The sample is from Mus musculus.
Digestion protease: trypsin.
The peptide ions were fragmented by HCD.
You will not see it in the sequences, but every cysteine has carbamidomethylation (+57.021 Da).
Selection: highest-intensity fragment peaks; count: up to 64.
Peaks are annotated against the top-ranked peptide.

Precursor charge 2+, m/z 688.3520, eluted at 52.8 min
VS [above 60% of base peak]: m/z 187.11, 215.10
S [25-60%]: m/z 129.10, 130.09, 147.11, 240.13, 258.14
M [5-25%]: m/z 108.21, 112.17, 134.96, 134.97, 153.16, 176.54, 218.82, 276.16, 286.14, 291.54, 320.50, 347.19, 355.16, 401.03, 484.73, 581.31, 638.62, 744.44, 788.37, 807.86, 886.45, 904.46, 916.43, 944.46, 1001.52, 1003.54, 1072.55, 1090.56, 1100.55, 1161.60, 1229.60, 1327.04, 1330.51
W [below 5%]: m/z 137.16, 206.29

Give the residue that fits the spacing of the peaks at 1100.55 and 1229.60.
The spacing of 129.05 matches glutamate (E), whose residue mass is 129.04.

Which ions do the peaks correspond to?
- 147.11: y1
- 276.16: y2
- 347.19: y3
- 744.44: y6
- 904.46: y7
- 1003.54: y8
- 1090.56: y9
- 1161.60: y10
- 581.31: y10++
- 215.10: b2
- 286.14: b3
- 788.37: b7
- 916.43: b8
- 1100.55: b10
- 1229.60: b11
- 129.10: y1-H2O
- 130.09: y1-NH3
- 886.45: y7-H2O
- 1072.55: y9-H2O
- 355.16: b4-H2O
- 187.11: a2
- 258.14: a3

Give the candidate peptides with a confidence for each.
DVASVCRQLAEK (99%)